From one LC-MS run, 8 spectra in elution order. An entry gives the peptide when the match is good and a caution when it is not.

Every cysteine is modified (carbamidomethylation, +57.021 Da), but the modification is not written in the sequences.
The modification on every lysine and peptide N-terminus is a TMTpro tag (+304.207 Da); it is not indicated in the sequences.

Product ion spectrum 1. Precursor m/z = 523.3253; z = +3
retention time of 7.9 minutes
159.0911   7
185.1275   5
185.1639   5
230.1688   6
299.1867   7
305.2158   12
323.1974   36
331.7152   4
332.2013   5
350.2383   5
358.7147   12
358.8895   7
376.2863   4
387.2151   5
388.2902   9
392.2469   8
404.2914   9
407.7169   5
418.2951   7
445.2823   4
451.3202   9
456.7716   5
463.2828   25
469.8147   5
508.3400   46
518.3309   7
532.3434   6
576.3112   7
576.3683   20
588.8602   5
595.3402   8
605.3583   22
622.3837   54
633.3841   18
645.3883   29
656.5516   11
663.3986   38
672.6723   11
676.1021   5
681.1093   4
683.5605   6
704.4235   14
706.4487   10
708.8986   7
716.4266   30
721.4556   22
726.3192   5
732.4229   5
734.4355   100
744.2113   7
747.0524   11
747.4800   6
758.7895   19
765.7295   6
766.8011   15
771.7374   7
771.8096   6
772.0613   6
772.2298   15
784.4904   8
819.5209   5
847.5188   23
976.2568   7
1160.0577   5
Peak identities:
  451.3202 y1 +K
  508.3400 y2 +G
  622.3837 y3 +N
  721.4556 y4 +V
  588.8602 y9²⁺
  392.2469 b1 +S
  463.2828 b2 +A
  576.3683 b3 +L
  663.3986 b4 +S
  734.4355 b5 +A
  847.5188 b6 +I
  605.3583 y3-NH3
  704.4235 y4-NH3
  645.3883 b4-H2O
  716.4266 b5-H2O
  819.5209 a6
  784.4904 parent²⁺
  185.1275 int. AL
  305.2158 tag ion
Rank 1: SALSAIVNGK
Confidence: firm, 99%

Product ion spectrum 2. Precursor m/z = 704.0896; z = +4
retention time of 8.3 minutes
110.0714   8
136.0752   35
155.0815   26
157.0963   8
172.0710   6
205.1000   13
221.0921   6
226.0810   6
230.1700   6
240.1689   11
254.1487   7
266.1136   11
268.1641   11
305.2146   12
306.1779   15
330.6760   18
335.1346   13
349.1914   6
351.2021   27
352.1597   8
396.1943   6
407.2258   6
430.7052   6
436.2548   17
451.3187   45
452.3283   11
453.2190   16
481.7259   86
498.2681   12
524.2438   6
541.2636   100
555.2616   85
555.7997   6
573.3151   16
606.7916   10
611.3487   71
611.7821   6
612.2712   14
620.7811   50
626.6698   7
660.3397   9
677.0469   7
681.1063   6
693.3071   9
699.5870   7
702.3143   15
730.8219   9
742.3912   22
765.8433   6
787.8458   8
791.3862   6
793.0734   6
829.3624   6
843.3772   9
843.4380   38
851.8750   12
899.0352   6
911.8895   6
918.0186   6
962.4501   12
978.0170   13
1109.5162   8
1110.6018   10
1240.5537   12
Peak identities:
  451.3187 y1 +K
  611.3487 y2 +C
  306.1779 y2²⁺
  742.3912 y3 +M
  843.4380 y4 +T
  1110.6018 y7 +PGL
  555.7997 y7²⁺
  436.2548 b1 +M
  573.3151 b2 +H
  660.3397 b3 +S
  330.6760 b3²⁺
  791.3862 b4 +M
  396.1943 b4²⁺
  453.2190 b5²⁺ +N
  962.4501 b6 +G
  481.7259 b6²⁺
  1109.5162 b7 +F
  555.2616 b7²⁺
  1240.5537 b8 +M
  620.7811 b8²⁺
  702.3143 b9²⁺ +Y
  730.8219 b10²⁺ +G
  787.8458 b11²⁺ +N
  851.8750 b12²⁺ +Q
  498.2681 y6-H2O²⁺
  611.7821 b8-H2O²⁺
  612.2712 b8-NH3²⁺
  693.3071 b9-H2O²⁺
  699.5870 parent-NH3⁴⁺
  155.0815 int. PG
  172.0710 int. NG
  221.0921 int. YG
  268.1641 int. PGL
  335.1346 int. YGN
  110.0714 imm. H
  136.0752 imm. Y
  305.2146 tag ion
Rank 1: MHSMNGFMYGNQPGLTMCK with an M+1 precursor
Confidence: firm, 99%

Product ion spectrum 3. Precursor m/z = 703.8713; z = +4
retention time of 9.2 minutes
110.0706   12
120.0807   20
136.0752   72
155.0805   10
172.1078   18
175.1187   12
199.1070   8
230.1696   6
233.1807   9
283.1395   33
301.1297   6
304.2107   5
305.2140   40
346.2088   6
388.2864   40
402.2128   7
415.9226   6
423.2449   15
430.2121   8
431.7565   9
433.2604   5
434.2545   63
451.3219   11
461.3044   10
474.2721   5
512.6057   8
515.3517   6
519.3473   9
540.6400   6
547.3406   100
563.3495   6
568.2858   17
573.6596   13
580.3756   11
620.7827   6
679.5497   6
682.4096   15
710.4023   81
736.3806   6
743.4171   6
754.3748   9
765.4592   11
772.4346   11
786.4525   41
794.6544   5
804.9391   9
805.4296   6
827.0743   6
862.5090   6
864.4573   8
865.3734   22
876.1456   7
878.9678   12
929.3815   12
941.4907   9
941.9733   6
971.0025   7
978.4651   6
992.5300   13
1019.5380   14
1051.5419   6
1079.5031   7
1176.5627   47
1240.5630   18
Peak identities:
  175.1187 y1 +R
  929.3815 y6
  1240.5630 y9 +PTI
  620.7827 y9²⁺
  1051.5419 y14²⁺
  434.2545 b1 +E
  547.3406 b2 +L
  710.4023 b3 +Y
  992.5300 b6 +PGQ
  786.4525 b8²⁺ +FK
  568.2858 y4-CH4SO
  865.3734 y6-CH4SO
  978.4651 y7-CH4SO
  1079.5031 y8-CH4SO
  1176.5627 y9-CH4SO
  1019.5380 y14-CH4SO²⁺
  519.3473 a2
  682.4096 a3
  155.0805 int. PG
  199.1070 int. PT
  283.1395 int. PGQ
  301.1297 int. HY
  580.3756 int. FK
  765.4592 int. GQFK
  862.5090 int. PGQFK
  110.0706 imm. H
  120.0807 imm. F
  136.0752 imm. Y
  305.2140 tag ion
Rank 1: ELYPGQFKPTICHYFM[+15.9949]R with an M+1 precursor
Confidence: fair, 70%

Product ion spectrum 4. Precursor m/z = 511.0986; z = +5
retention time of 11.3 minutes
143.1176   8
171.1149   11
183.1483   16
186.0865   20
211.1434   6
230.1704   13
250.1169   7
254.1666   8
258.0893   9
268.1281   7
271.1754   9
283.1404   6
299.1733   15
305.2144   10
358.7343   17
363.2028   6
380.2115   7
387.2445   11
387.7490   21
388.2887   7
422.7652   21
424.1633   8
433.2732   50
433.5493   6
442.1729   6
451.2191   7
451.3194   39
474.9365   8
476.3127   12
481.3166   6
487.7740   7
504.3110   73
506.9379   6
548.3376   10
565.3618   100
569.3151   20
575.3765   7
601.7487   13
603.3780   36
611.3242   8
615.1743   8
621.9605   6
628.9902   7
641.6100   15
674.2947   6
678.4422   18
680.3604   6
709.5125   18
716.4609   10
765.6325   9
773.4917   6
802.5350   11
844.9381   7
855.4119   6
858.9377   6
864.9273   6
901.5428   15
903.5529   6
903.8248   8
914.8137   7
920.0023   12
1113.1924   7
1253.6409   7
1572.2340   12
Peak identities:
  451.3194 y1 +K
  565.3618 y2 +N
  678.4422 y3 +I
  569.3151 y7²⁺
  433.2732 b1 +Q
  504.3110 b2 +A
  603.3780 b3 +V
  716.4609 b4 +L
  901.5428 b7 +GAG
  548.3376 y2-NH3
  611.3242 y8-NH3²⁺
  476.3127 a2
  183.1483 int. LP-CO
  186.0865 int. GAG
  211.1434 int. LP
  258.0893 int. PC
  299.1733 int. LGAG
  305.2144 tag ion
Rank 1: QAVLGAGLPISTPCTTINK with an M+2 precursor
Confidence: firm, 99%

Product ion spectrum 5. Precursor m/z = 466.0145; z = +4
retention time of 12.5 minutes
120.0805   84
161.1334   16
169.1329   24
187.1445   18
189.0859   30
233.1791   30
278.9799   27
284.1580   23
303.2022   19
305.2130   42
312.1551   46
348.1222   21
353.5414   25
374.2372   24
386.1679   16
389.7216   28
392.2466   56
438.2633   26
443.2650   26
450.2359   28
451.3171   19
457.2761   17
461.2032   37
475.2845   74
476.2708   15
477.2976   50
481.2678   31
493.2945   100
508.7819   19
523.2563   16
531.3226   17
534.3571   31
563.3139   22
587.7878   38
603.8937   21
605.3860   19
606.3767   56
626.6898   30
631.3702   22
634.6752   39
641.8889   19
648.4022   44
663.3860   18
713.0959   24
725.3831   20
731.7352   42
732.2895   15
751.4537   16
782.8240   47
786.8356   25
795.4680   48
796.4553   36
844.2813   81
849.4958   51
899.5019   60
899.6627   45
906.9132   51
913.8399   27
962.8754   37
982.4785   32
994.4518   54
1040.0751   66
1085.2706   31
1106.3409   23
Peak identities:
  451.3171 y1 +K
  534.3571 y2 +T[-18.0106]
  648.4022 y3 +N
  795.4680 y4 +F
  392.2466 b1 +S
  493.2945 b2 +T
  606.3767 b3 +L
  631.3702 y3-NH3
  389.7216 y4-NH3²⁺
  475.2845 b2-H2O
  348.1222 int. MDT
  461.2032 int. TLMD
  120.0805 imm. F
  305.2130 tag ion
Rank 1: STLMDTLFNT[-18.0106]K
Confidence: good, 90%

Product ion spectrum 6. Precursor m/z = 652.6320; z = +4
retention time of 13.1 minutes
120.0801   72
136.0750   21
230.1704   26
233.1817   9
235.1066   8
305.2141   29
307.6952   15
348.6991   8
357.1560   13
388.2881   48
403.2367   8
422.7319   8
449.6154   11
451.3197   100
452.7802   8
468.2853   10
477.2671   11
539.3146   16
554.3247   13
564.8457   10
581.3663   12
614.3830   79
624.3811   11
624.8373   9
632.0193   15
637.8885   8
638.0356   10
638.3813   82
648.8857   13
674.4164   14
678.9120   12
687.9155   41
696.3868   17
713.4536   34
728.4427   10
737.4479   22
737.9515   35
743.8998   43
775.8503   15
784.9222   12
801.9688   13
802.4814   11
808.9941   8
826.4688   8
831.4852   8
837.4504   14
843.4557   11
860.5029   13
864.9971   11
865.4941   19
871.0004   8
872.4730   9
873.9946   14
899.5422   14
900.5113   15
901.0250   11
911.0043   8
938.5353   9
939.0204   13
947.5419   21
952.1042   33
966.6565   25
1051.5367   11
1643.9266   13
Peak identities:
  451.3197 y1 +K
  614.3830 y2 +Y
  307.6952 y2²⁺
  713.4536 y3 +V
  947.5419 y5 +SF
  581.3663 b2 +YL
  696.3868 b3 +D
  843.4557 b4 +F
  638.3813 b5²⁺ +K
  687.9155 b6²⁺ +V
  737.4479 b7²⁺ +V
  801.9688 b8²⁺ +E
  873.9946 b10²⁺ +GS
  678.9120 b6-H2O²⁺
  728.4427 b7-H2O²⁺
  864.9971 b10-H2O²⁺
  865.4941 b10-NH3²⁺
  938.5353 b11-H2O²⁺
  939.0204 b11-NH3²⁺
  235.1066 int. SF
  120.0801 imm. F
  136.0750 imm. Y
  305.2141 tag ion
  737.9515 b7²⁺ iso1
Rank 1: YLDFKVVEGSFVYK with an M+1 precursor
Confidence: firm, 99%

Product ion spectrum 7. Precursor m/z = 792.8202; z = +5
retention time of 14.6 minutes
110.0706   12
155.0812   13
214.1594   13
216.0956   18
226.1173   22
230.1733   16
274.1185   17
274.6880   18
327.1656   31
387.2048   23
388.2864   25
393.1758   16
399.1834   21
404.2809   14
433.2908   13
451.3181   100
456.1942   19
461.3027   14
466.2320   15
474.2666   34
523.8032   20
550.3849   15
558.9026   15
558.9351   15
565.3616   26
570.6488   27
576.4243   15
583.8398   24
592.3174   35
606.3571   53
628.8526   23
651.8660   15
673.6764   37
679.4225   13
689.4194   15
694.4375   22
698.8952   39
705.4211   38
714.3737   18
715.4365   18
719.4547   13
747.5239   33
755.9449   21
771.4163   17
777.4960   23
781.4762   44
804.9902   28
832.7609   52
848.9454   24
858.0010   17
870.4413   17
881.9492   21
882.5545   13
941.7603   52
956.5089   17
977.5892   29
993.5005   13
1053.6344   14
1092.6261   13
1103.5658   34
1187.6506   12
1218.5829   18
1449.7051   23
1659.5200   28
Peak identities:
  451.3181 y1 +K
  550.3849 y2 +V
  694.4375 y4 +GS
  781.4762 y5 +S
  977.5892 y7 +PV
  1092.6261 y8 +D
  606.3571 b3 +IMG
Rank 1: IMGLNNVTSQSWQPQTYQICLVDPVSGSVK with an M+2 precursor
Confidence: good, 90%

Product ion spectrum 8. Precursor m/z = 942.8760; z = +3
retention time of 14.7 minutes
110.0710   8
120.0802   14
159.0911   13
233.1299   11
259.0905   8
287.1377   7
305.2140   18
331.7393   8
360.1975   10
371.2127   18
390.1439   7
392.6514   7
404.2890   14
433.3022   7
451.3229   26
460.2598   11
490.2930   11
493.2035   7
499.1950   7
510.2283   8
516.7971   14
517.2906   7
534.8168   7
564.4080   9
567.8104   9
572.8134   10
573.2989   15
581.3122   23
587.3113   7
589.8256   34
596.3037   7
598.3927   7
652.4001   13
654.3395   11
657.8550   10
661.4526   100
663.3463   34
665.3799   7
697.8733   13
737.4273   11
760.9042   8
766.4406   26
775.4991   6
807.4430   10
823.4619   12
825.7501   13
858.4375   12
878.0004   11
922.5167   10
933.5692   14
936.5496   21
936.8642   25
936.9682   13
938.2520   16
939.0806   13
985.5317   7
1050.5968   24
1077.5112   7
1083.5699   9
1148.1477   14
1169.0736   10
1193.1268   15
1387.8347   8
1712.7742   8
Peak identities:
  451.3229 y1 +K
  564.4080 y2 +L
  661.4526 y3 +P
  775.4991 y4 +N
  933.5692 y6 +GT
  1387.8347 y10
  404.2890 b1 +V
  652.4001 b3 +TF
  766.4406 b4 +N
  823.4619 b5 +G
  936.5496 b6 +L
  1050.5968 b7 +N
  936.8642 parent-NH3³⁺
  360.1975 int. M[+15.9949]IV
  390.1439 int. NQM[+15.9949]
  120.0802 imm. F
  305.2140 tag ion
Rank 1: VTFNGLNQM[+15.9949]IVIELGTNPLK with an M+1 precursor
Confidence: firm, 99%

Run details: Source species: Homo sapiens. The sample: run type: fraction series; material: spinal cord tissue; extract: high-pH reversed-phase peptide fraction; fraction: 28. Enzymatic digestion was performed using trypsin. MS/MS on Orbitrap Astral, fragmentation by HCD.